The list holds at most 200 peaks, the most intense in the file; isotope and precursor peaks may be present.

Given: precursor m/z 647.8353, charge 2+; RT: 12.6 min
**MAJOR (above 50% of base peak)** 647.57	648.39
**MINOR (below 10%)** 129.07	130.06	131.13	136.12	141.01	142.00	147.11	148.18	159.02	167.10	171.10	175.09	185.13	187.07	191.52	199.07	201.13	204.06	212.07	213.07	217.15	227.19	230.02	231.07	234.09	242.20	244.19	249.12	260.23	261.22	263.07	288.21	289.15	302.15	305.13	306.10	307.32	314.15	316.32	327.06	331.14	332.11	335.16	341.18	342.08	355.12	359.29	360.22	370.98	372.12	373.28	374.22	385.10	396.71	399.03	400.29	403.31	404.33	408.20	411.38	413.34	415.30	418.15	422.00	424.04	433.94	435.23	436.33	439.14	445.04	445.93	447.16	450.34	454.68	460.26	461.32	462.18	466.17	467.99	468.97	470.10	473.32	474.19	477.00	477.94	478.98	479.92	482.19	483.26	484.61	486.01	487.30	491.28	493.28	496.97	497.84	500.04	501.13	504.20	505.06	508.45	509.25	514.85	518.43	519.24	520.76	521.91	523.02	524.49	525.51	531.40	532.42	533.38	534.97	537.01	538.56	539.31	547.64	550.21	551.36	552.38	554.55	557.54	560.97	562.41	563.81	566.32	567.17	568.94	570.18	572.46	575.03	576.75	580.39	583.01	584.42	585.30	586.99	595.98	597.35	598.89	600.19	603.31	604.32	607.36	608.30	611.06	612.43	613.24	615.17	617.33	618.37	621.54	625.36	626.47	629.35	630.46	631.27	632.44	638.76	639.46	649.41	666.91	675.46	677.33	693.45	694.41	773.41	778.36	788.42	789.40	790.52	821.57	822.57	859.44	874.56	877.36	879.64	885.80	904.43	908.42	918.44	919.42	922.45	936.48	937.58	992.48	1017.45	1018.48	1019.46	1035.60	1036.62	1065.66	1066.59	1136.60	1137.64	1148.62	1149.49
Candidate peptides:
1. ASAEDKGNYVIK (99%)
Mods: none; Precursor mass error: -0.3 ppm; Explained intensity: 16%; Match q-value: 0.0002; Measured neutral mass: 1293.656 Da
Identified fragments: {"147.11": "y_1", "260.23": "y_2", "693.45": "y_6", "821.57": "y_7", "1065.66": "y_9", "533.38": "y_9(2+)", "1136.60": "y_10", "568.94": "y_10(2+)", "612.43": "y_11(2+)", "474.19": "b_5", "773.41": "b_8", "1035.60": "b_10", "1148.62": "b_11", "129.07": "y_1-H2O", "242.20": "y_2-H2O", "618.37": "y_5-H2O", "675.46": "y_6-H2O", "212.07": "b_3-H2O", "341.18": "b_4-H2O", "918.44": "b_9-H2O", "1017.45": "b_10-H2O", "1018.48": "b_10-NH3", "908.42": "a_9", "638.76": "precursor-H2O(2+)", "136.12": "immonium Y", "694.41": "y_6 isotope", "822.57": "y_7 isotope", "1019.46": "b_10-NH3 isotope", "1036.62": "b_10 isotope", "1066.59": "y_9 isotope", "1137.64": "y_10 isotope", "1149.49": "b_11 isotope"}

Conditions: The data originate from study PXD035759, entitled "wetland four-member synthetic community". A four-species synthetic wetland community (cellulolytic fermenter, sulfate reducer, hydrogenotrophic and acetoclastic methanogens) was grown on cellulose for 7 days, with or without daily sulfate addition, to study cross-feeding and the response to sulfate intrusion. The sample: organism: Ruminiclostridium cellulolyticum + Desulfovibrio vulgaris + Methanospirillum hungatei + Methanosaeta concilii; strain: H10 + Hildenborough + JF-1 + GP6; material: cells (quad-culture cell pellet); medium: modified VM medium with 10 g/L cellulose. Protease for the digest: trypsin. Data were collected with HCD fragmentation on LTQ Orbitrap Elite. Fragments were measured at unit resolution, so match them within 0.5 m/z.